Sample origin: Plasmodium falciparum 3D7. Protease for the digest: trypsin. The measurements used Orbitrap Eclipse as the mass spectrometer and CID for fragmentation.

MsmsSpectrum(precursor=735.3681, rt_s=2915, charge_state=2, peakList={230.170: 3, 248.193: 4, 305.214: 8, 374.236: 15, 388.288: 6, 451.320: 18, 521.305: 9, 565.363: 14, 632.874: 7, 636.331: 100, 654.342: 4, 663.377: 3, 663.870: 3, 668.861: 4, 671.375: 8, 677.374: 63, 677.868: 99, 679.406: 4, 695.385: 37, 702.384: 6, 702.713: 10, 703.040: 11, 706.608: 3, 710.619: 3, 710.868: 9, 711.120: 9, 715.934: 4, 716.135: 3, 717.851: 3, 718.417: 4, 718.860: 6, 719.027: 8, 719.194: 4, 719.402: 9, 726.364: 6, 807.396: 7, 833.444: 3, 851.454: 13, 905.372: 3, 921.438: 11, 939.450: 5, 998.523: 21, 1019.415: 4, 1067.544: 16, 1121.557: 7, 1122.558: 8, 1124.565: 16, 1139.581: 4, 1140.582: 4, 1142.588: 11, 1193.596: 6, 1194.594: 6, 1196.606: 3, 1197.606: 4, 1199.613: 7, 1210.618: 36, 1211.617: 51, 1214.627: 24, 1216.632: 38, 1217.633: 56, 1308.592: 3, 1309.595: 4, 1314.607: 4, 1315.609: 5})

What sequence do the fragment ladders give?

The precursor appears at m/z 735.3681 with charge 2+; its neutral mass is 1468.722 Da.

Starting from water plus a proton (19.018), the y series reads from the C-terminus:
y1 451.320: +432.302 = K(+304.21)
y2 565.363: +114.043 = N
y3 679.406: +114.043 = N
y5 851.454: +172.048 = perhaps D + G (order unknown)
y6 998.523: +147.069 = F
MH+ - last y ion: 471.21 = S(+79.97) with the terminal +304.21

Start at 1.007 (a proton) and follow the b series from the N-terminus:
b? 905.372: +904.365 = an unread stretch
b? 1019.415: +114.043 = N
The gap from the last b ion to the whole peptide (MH+, less water) is 432.30, which corresponds to K(+304.21)

Partial sequence: (+304.21)-S(+79.97)F[gap 172.048]NNK(+304.21).

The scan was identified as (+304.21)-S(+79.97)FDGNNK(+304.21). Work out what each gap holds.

172.048 = DG (calculated 172.048)
Its calculated mass is 1468.721 Da, and the precursor gives 1468.722.

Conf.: 0.99
Peak identities: y1 at 451.320 | y2 at 565.363 | y3 at 679.406 | y5 at 851.454 | y6 at 998.523 | b5 at 905.372 | b6 at 1019.415 | y4-H2O at 718.417 | y4-NH3 at 719.402 | y5-H2O at 833.444 | b2-H3PO4 at 521.305 | b3-H3PO4 at 636.331 | b5-H3PO4 at 807.396 | b6-H3PO4 at 921.438 | precursor-H2O++ at 726.364 | whole tag at 305.214